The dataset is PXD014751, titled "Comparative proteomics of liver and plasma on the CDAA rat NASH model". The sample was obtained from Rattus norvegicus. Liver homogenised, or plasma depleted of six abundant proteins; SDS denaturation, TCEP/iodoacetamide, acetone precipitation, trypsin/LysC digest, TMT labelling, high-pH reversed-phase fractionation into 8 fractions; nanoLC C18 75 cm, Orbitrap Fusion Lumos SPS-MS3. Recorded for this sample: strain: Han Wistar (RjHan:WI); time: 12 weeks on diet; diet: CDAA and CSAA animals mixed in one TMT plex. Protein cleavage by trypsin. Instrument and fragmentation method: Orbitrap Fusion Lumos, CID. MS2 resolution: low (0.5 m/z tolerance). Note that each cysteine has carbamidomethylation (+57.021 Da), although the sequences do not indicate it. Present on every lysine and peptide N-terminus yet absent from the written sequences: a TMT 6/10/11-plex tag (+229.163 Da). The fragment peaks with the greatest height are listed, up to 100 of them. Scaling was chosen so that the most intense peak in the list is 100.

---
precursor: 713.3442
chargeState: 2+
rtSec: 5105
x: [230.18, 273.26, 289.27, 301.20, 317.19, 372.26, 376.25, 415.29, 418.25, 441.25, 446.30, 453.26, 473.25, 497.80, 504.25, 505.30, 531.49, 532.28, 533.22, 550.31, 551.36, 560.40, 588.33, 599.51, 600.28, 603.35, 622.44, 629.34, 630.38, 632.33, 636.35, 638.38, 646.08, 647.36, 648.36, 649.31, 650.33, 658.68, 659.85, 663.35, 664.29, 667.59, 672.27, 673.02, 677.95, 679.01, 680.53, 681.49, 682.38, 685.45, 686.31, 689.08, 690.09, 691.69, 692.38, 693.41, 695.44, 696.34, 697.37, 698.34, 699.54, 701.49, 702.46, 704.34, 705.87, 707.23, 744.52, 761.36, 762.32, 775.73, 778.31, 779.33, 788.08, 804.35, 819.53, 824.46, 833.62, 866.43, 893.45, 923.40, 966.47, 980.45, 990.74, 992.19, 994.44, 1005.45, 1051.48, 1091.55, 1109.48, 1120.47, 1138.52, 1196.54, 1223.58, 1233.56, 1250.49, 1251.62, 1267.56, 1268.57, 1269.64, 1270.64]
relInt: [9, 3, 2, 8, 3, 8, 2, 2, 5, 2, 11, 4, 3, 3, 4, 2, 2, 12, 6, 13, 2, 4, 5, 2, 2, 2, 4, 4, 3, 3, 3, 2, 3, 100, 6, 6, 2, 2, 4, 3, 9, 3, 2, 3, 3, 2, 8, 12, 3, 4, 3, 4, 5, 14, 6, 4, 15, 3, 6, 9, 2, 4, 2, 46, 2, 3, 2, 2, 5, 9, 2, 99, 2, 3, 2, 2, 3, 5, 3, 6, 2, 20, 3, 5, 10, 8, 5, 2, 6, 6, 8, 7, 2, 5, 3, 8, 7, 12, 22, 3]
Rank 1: SESMDSGAGSIR, firm
Modified residues: only the fixed ones; Calculated mass: 1424.6768 Da; Precursor error: -2.1 ppm; Intensity explained: 52%; Backbone bonds with an ion: 11 of 11; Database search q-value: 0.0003; Order not fixed by the main ion series: none
Peak assignments: y7 = 647.36, b5 = 779.33, prec-H2O^2 = 704.34, y10 = 980.45, b2 = 446.30, b8 = 994.44, b4 = 664.29, b10 = 1138.52, b11 = 1251.62, b10-H2O = 1120.47, b7 = 923.40, y11 = 1109.48, y7+i = 648.36, b9 = 1051.48, b6 = 866.43, a2 = 418.25, b11-H2O = 1233.56, y7-H2O = 629.34, y6 = 560.40, a4 = 636.35, y9 = 893.45, b1 = 317.19, a1 = 289.27, b5-H2O = 761.36, y11-H2O = 1091.55, y4-NH3 = 415.29